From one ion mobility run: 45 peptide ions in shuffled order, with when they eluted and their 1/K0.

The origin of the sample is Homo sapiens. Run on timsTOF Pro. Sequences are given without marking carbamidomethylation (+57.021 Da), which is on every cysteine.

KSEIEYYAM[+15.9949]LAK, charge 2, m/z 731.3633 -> 1/K0 1.042, RT 47.0 min
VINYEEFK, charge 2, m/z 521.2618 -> 1/K0 0.857, RT 43.2 min
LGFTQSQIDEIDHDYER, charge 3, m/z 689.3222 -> 1/K0 0.940, RT 60.3 min
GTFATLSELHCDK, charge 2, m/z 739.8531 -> 1/K0 0.997, RT 44.3 min
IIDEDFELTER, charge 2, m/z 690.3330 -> 1/K0 0.972, RT 57.6 min
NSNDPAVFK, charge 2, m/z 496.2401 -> 1/K0 0.816, RT 27.0 min
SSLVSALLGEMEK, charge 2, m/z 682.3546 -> 1/K0 0.974, RT 89.6 min
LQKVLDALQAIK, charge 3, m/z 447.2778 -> 1/K0 0.783, RT 59.1 min
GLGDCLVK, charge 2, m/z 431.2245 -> 1/K0 0.791, RT 38.4 min
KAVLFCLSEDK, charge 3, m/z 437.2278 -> 1/K0 0.759, RT 45.5 min
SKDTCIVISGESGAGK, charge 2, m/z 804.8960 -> 1/K0 1.012, RT 28.7 min
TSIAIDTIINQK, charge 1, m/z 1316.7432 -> 1/K0 1.148, RT 61.2 min
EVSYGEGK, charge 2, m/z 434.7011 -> 1/K0 0.769, RT 11.0 min
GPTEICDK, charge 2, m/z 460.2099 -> 1/K0 0.784, RT 16.8 min
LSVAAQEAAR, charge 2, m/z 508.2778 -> 1/K0 0.825, RT 26.2 min
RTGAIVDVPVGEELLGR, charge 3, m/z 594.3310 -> 1/K0 0.842, RT 68.5 min
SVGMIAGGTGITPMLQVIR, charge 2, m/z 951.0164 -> 1/K0 1.143, RT 87.1 min
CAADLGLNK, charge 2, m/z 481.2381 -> 1/K0 0.819, RT 29.9 min
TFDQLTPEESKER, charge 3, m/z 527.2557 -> 1/K0 0.829, RT 33.6 min
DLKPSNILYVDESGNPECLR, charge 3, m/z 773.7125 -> 1/K0 0.905, RT 67.1 min
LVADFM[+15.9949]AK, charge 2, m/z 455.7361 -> 1/K0 0.800, RT 35.9 min
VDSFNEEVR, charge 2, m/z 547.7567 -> 1/K0 0.868, RT 32.2 min
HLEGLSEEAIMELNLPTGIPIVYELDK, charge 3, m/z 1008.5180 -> 1/K0 1.033, RT 104.6 min
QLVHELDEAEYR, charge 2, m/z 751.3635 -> 1/K0 1.024, RT 40.2 min
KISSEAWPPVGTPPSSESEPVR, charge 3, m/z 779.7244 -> 1/K0 0.883, RT 51.7 min
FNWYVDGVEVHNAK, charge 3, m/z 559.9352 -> 1/K0 0.847, RT 56.4 min
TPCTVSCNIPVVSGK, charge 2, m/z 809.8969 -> 1/K0 1.032, RT 47.9 min
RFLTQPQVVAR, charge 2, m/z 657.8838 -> 1/K0 0.967, RT 36.7 min
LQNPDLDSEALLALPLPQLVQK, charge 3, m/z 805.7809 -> 1/K0 1.059, RT 102.4 min
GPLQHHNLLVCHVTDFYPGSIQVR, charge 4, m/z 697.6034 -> 1/K0 0.955, RT 63.4 min
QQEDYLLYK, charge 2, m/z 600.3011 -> 1/K0 0.944, RT 45.5 min
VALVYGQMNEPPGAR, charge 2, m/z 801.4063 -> 1/K0 1.031, RT 51.4 min
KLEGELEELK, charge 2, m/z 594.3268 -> 1/K0 0.938, RT 38.1 min
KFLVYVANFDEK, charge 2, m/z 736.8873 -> 1/K0 1.025, RT 59.4 min
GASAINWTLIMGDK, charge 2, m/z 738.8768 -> 1/K0 1.001, RT 78.2 min
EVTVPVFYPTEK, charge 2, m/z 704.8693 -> 1/K0 0.968, RT 65.3 min
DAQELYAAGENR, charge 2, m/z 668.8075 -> 1/K0 0.943, RT 34.9 min
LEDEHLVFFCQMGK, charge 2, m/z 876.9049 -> 1/K0 1.063, RT 65.2 min
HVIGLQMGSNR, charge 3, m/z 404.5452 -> 1/K0 0.772, RT 31.7 min
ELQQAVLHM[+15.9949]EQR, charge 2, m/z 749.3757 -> 1/K0 1.052, RT 30.3 min
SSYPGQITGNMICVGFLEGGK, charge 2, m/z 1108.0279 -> 1/K0 1.229, RT 83.1 min
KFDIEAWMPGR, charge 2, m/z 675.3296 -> 1/K0 0.947, RT 68.6 min
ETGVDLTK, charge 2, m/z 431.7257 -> 1/K0 0.792, RT 24.8 min
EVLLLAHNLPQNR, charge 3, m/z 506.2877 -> 1/K0 0.782, RT 50.6 min
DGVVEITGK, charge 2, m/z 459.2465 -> 1/K0 0.785, RT 34.9 min